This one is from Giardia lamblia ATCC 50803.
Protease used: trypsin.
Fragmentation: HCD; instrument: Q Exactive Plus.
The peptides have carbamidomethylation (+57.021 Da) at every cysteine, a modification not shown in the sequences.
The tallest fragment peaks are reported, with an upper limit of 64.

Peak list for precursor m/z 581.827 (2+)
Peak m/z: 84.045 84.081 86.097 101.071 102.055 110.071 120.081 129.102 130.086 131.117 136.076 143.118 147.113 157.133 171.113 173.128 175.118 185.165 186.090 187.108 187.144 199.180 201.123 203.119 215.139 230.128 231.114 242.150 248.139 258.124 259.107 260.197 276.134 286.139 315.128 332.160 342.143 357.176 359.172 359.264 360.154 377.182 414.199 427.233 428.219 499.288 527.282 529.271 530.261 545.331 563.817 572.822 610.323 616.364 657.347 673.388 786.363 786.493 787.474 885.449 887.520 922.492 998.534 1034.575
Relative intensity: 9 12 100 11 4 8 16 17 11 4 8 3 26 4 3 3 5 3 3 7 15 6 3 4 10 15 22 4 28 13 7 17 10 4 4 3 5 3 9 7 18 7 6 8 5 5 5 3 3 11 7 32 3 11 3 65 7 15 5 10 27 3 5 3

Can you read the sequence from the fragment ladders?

The precursor has m/z 581.827 and charge 2+, which gives a neutral mass of 1161.639 Da.

For the y series, read from the C-terminus and start from water plus a proton (19.018):
y1 147.113: +128.095 = K
y2 260.197: +113.084 = L/I
y3 359.264: +99.067 = V
y ion 545.331: +186.067 = possibly W, or A + D, or E + G (order not shown)
y ion 616.364: +71.033 = A
y ion 673.388: +57.024 = G
y ion 887.520: +214.132 = possibly L/I + T (order not shown)
How far from the last y ion to MH+? 275.13 = possibly F + Q, or K + M(+15.99) (order not shown)

Take a proton (1.007) as the start and read the b series from the N-terminus:
b2 276.134: +275.127 = possibly F + Q, or K + M(+15.99) (order not shown)
b3 377.182: +101.048 = T

From b 377.182, y 673.388 and the neutral mass: 113.08 = L/I

Result: <275.127>TLGA<186.067>VLK, incomplete where a mass is shown. Mass does not tell L from I, so L stands for either.

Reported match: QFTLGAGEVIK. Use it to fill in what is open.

275.127 = QF (calculated 275.127)
186.067 = GE (calculated 186.064)
Its calculated mass is 1161.639 Da, and the precursor gives 1161.639.

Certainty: high, 99%
Annotated peaks:
  84.045 Imm-E-18
  84.081 Imm-K-17
  86.097 Imm-L/I
  101.071 a1
  102.055 Imm-E
  120.081 Imm-F
  129.102 y1-18
  130.086 y1-17
  143.118 internal-LG-28
  147.113 y1
  171.113 internal-LG
  187.144 internal-TL-28
  215.139 internal-TL
  242.150 internal-LGA
  248.139 a2
  258.124 b2-18
  259.107 b2-17
  260.197 y2
  276.134 b2
  286.139 internal-GEV
  315.128 internal-GAGE
  357.176 internal-AGEV
  359.172 b3-18
  359.264 y3
  360.154 b3-17
  377.182 b3
  530.261 b5-17
  545.331 y5
  572.822 p-18^2
  616.364 y6
  673.388 y7
  885.449 b9-18
  887.520 y9
  998.534 b10-18